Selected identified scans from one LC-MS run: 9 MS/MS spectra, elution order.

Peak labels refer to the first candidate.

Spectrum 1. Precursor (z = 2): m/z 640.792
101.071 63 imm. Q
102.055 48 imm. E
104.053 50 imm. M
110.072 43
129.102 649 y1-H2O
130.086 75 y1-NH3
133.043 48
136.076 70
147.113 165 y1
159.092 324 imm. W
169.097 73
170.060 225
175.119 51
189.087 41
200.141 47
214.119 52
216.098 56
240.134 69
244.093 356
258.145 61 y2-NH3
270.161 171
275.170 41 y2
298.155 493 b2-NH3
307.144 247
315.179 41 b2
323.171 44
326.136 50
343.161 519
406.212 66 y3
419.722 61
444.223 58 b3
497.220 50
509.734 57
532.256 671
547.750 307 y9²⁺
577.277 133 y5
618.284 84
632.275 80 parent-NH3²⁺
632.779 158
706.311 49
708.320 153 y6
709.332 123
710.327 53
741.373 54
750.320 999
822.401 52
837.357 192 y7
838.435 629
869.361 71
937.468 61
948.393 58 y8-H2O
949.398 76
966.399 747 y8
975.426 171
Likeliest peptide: WKEEMGNMQK (secure, 99%)
Monoisotopic mass: 1279.5689 Da
Explained intensity: 41%
Bonds covered: 8 of 9
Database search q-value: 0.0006
From protein: Kinectin (NEZAVI_LOCUS4771, A0A9P0ED43)
Measured neutral mass: 1279.569 Da

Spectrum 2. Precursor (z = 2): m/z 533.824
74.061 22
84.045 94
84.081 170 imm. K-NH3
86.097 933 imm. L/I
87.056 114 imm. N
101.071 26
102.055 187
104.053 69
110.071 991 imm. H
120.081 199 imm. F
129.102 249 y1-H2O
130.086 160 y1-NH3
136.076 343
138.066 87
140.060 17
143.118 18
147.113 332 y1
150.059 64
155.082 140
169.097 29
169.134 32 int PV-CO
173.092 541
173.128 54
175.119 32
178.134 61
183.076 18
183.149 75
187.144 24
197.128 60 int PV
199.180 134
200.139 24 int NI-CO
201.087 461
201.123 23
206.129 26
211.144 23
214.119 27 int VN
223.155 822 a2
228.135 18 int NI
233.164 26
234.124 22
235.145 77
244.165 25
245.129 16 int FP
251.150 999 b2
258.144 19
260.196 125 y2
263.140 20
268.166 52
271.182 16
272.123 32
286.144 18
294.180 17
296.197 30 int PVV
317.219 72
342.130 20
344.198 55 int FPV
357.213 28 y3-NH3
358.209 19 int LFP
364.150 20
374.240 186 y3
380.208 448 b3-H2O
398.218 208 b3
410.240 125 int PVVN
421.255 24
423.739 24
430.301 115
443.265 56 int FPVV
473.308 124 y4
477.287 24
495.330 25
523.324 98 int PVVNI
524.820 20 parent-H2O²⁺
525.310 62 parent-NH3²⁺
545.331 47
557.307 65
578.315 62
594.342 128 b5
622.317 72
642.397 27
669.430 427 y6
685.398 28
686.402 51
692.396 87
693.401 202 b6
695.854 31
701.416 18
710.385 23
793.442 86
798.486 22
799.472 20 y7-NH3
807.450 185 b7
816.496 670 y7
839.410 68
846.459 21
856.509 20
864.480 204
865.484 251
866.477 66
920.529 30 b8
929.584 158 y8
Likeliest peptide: HLFPVVNIK (secure, 99%)
Monoisotopic mass: 1065.6335 Da
Explained intensity: 66%
Bonds covered: 7 of 8
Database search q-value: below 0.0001
From protein: WD repeat-containing protein 7 (NEZAVI_LOCUS497, A0A9P0E2V3)
Measured neutral mass: 1065.633 Da

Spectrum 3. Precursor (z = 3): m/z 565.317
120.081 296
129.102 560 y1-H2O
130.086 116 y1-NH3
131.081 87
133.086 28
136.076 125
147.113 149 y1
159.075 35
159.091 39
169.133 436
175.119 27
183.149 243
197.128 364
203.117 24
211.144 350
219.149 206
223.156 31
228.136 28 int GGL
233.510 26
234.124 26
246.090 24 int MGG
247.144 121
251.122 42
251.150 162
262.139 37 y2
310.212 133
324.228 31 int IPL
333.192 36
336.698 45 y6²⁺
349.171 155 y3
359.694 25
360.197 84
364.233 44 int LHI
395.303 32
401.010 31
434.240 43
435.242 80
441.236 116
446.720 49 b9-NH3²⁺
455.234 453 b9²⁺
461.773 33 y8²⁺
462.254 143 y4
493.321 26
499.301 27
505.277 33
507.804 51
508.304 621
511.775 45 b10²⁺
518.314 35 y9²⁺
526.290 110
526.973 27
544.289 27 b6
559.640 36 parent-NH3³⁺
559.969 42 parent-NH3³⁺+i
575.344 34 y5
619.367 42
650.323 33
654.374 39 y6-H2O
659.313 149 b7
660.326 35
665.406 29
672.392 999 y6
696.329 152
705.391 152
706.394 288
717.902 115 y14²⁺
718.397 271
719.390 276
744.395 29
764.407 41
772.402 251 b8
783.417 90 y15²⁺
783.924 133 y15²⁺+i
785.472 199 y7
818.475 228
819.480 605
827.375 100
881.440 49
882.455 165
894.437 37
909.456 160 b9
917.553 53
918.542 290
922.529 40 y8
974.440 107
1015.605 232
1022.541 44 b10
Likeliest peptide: KMGGLGDLHIPLLSDK (secure, 99%)
Monoisotopic mass: 1692.9233 Da
Explained intensity: 37%
Bonds covered: 12 of 15
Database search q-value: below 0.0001
From protein: thioredoxin-dependent peroxiredoxin (NEZAVI_LOCUS12625, A0A9P0HLF2)
Measured neutral mass: 1692.929 Da
Probable co-eluting peptide: IPVISIATWK (2+, m/z 564.35): b2 211.144 | b3 310.212 | y2 333.192 | y3 434.240 | y4 505.277 | y6 705.391 | y7 818.475

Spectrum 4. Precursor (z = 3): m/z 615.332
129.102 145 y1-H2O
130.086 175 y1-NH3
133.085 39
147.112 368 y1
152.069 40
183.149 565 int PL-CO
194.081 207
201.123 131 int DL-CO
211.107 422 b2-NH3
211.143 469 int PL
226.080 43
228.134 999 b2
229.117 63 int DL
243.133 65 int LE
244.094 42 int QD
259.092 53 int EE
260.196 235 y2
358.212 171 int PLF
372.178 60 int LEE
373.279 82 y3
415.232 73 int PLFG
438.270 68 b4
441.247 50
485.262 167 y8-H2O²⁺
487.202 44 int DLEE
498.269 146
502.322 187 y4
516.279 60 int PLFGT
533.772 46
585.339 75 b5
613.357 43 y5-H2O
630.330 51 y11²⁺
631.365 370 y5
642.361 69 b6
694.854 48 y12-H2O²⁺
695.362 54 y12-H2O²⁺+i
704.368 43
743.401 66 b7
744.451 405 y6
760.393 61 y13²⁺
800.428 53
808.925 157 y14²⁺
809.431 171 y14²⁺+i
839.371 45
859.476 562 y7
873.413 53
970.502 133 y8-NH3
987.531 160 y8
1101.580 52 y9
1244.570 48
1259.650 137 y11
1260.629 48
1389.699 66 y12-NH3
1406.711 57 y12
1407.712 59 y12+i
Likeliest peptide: VQPLFGTNQDLEELIK (secure, 99%)
Monoisotopic mass: 1842.9727 Da
Explained intensity: 90%
Bonds covered: 14 of 15
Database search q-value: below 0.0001
From protein: alpha-glucosidase (NEZAVI_LOCUS11507, A0A9P0MRX4)
Measured neutral mass: 1842.974 Da

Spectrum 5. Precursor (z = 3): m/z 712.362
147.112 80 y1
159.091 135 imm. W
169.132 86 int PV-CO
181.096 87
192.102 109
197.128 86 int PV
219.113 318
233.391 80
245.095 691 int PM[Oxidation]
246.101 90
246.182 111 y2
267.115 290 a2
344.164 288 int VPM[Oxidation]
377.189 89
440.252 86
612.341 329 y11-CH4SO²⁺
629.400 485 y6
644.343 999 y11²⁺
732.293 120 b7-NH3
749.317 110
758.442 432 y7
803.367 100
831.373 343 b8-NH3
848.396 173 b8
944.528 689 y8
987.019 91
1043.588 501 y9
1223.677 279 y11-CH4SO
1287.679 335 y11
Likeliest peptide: YMNSGPVVPM[Oxidation]VWEGLNVVK (probable, 90%)
Monoisotopic mass: 2134.0591 Da
Explained intensity: 85%
Bonds covered: 7 of 18
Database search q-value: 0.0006
From protein: Nucleoside diphosphate kinase (NEZAVI_LOCUS5483, A0A9P0H2L0)
Measured neutral mass: 2134.064 Da

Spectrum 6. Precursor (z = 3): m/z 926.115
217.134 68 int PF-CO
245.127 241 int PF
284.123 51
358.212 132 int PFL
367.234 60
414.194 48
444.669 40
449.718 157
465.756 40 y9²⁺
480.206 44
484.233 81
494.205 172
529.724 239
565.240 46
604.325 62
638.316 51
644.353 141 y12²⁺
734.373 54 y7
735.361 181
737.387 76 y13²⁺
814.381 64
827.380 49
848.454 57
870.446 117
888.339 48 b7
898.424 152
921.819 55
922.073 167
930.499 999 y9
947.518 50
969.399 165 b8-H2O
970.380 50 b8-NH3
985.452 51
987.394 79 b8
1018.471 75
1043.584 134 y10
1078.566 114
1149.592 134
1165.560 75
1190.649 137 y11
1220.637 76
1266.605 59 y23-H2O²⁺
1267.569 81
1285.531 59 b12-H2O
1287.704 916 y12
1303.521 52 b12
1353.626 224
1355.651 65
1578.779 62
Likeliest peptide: EPIC[Carbamidomethyl]C[Carbamidomethyl]NNVAASSWPFLPVSQSLSGR (probable, 90%)
Monoisotopic mass: 2775.3109 Da
Explained intensity: 54%
Bonds covered: 8 of 24
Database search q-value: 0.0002
From protein: FAS1 domain-containing protein (NEZAVI_LOCUS4502, A0A9P0E940)
Measured neutral mass: 2775.323 Da

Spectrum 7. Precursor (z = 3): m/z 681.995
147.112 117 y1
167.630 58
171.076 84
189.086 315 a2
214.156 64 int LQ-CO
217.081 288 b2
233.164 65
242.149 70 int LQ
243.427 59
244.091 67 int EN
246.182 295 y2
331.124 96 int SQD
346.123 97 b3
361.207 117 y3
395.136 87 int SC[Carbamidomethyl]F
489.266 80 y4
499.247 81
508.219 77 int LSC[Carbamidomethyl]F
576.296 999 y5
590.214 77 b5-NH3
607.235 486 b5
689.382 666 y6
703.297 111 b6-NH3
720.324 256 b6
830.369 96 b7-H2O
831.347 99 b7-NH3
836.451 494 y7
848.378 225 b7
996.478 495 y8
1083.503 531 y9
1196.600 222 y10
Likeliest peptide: SEENFLQLSC[Carbamidomethyl]FISQDVK (secure, 99%)
Monoisotopic mass: 2042.9619 Da
Explained intensity: 95%
Bonds covered: 14 of 16
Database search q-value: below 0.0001
From protein: Ubiquitin carboxyl-terminal hydrolase (NEZAVI_LOCUS3790, A0A9P0EAT1)
Measured neutral mass: 2042.963 Da

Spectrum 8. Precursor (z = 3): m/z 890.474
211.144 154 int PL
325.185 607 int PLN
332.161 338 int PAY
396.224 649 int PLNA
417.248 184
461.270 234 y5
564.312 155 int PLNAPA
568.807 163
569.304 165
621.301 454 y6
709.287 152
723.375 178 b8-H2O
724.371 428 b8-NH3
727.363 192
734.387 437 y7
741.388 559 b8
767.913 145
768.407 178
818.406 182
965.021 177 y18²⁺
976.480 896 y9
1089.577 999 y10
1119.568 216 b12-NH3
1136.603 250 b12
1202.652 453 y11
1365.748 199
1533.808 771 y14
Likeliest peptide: QSAINAGVPLNAPAYIINQLC[Carbamidomethyl]GSGLK (probable, 90%)
Monoisotopic mass: 2668.4007 Da
Explained intensity: 84%
Bonds covered: 8 of 25
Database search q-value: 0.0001
From protein: Acetyl-CoA acetyltransferase, cytosolic (NEZAVI_LOCUS11407, A0A9P0HIZ0)
Measured neutral mass: 2668.400 Da

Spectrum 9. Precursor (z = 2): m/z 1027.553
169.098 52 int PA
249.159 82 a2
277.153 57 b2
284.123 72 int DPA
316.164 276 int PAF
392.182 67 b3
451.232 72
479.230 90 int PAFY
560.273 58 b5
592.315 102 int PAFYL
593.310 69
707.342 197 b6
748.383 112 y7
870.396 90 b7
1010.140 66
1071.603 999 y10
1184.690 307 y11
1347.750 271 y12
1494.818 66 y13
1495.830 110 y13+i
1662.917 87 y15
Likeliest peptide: IYDPAFYLPLLSQVASEK (probable, 90%)
Monoisotopic mass: 2053.0772 Da
Explained intensity: 94%
Bonds covered: 7 of 17
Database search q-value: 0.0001
From protein: Nucleolar pre-ribosomal-associated protein 1 (NEZAVI_LOCUS14109, A0A9P0HQQ7)
Measured neutral mass: 2053.091 Da

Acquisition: The specimen is from Nezara viridula. Recorded for this sample: material: salivary glands; sex and stage: mature female; extract: soluble protein extract, trypsin digest. Protease for the digest: trypsin. Spectra were acquired on Q Exactive Plus.